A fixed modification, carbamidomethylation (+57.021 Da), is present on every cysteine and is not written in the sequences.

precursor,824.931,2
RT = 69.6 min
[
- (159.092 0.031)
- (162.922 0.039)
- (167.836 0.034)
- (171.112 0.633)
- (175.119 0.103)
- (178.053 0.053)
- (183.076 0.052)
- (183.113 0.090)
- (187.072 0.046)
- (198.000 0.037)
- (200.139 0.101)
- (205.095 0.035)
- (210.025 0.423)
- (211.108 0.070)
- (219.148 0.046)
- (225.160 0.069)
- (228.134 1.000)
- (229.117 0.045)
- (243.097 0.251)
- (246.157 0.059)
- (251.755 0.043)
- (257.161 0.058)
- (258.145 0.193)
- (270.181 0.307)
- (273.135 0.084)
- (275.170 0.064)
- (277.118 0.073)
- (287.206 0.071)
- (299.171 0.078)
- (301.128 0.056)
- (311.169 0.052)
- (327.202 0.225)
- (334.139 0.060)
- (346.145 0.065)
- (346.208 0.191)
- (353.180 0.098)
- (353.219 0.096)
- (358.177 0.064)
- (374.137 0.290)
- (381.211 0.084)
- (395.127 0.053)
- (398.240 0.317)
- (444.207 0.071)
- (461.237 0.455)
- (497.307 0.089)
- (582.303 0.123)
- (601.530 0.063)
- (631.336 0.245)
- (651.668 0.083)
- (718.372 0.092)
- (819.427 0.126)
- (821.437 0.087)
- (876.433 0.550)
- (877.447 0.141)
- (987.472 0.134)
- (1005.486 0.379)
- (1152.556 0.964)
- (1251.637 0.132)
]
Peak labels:
y2 +QK: 275.170
y3 +A: 346.208
y4 +D: 461.237
y6 +GI: 631.336
y7 +S: 718.372
y8 +T: 819.427
y9 +G: 876.433
y10 +E: 1005.486
y11 +F: 1152.556
y12 +V: 1251.637
b2 +AV: 171.112
b3 +V: 270.181
b4 +Q: 398.240
b5 +V: 497.307
y2-H2O: 257.161
y2-NH3: 258.145
y4-NH3: 444.207
y10-H2O: 987.472
b4-NH3: 381.211
int(EG): 187.072
int(VQ-CO): 200.139
int(VQ): 228.134
int(ID): 229.117
int(FE): 277.118
int(VVQ): 327.202
int(FEG): 334.139
Candidate peptides:
1) AVVQVFEGTSGIDAQK, 99%
Mods: none; Molecular formula: C72H117N19O25; Calculated monoisotopic mass: 1647.8468 Da; Measured neutral mass: 1647.847 Da; Order not shown by the fragments: A1-V2, G11-I12, Q15-K16

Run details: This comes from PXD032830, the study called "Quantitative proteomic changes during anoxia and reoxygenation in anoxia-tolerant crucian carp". Sample conditions: organism: Carassius carassius. The peptides result from digestion with trypsin. Analysis was carried out on Q Exactive.